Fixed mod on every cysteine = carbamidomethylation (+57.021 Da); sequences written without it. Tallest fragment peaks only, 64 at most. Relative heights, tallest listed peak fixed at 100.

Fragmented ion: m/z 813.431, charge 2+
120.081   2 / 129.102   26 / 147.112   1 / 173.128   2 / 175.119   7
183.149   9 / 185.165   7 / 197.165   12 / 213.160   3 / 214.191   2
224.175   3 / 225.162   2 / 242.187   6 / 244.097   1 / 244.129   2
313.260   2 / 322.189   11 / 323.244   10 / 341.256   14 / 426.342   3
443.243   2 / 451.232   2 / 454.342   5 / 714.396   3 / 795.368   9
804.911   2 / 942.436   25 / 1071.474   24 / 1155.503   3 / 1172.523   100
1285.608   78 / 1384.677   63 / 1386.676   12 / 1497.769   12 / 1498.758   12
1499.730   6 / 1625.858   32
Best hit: KLVITEFNTEEFR
Est. probability: 0.99
Formula: C74H116N18O23; Calculated mass: 1624.8461 Da; Share of listed intensity explained: 82%; Backbone bonds with an ion: 10 of 12; Stretches of unproven order: N8-E10
Ions assigned: y1 175.119; y2 322.189; y3 451.232; y6 795.368; y7 942.436; y8 1071.474; y9 1172.523; y10 1285.608; y11 1384.677; y12 1497.769; b2 242.187; b3 341.256; b4 454.342; y9-NH3 1155.503; b2-H2O 224.175; b2-NH3 225.162; b3-H2O 323.244; a2 214.191; a3 313.260; parent-NH3++ 804.911; parent 1625.858; int LV-CO 185.165; int LV 213.160; immonium F 120.081

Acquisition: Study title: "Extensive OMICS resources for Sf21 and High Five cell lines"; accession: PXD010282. The study's record names Spodoptera frugiperda and Trichoplusia ni. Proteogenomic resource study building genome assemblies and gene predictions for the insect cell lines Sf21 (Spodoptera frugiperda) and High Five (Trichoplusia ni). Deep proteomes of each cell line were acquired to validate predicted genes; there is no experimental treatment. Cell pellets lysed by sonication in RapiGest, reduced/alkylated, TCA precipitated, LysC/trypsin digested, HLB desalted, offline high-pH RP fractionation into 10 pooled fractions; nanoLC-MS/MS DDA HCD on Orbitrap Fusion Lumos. Conditions of this sample: strain: High Five; material: cells; extract: tryptic peptides, high pH reversed-phase prefractionated; method: MaxQuant Andromeda peak list, HCD FTMS. Proteins were subjected to digestion with trypsin. Processing: isotope clusters collapsed and converted to charge 1; other peaks left as measured.